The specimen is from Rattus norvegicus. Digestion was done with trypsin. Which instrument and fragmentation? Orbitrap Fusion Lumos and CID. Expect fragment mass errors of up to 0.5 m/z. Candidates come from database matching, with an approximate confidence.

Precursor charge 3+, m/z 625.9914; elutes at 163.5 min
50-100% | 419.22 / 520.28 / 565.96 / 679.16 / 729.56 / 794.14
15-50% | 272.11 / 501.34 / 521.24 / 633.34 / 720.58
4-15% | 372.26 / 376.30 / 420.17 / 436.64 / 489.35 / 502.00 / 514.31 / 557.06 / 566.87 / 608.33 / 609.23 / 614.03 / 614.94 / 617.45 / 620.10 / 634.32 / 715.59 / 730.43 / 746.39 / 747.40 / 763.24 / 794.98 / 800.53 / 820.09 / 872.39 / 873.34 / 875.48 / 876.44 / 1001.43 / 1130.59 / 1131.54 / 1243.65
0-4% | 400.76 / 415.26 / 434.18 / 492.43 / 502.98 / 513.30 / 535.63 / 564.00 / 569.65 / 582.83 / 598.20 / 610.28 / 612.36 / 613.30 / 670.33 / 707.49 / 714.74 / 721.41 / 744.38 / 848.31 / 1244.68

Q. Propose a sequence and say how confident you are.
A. (tmt)-NAVDDQEELITFPR, probability 99%

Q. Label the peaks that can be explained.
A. y2 at 272.11, b2 at 415.26, y3 at 419.22, y3 13C at 420.17, b7++ at 501.34, b3 at 514.31, y4 at 520.28, y4 13C at 521.24, b8++ at 565.96, b4-NH3 at 612.36, b9-H2O++ at 613.30, y5 at 633.34, y5 13C at 634.32, b10++ at 679.16, b11-H2O++ at 720.58, b11++ at 729.56, b5 at 744.38, y6 at 746.39, y6 13C at 747.40, b12-H2O++ at 794.14, b6 at 872.39, b6 13C at 873.34, y7 at 875.48, b7 at 1001.43, b8 at 1130.59, b8 13C at 1131.54, b9 at 1243.65, b9 13C at 1244.68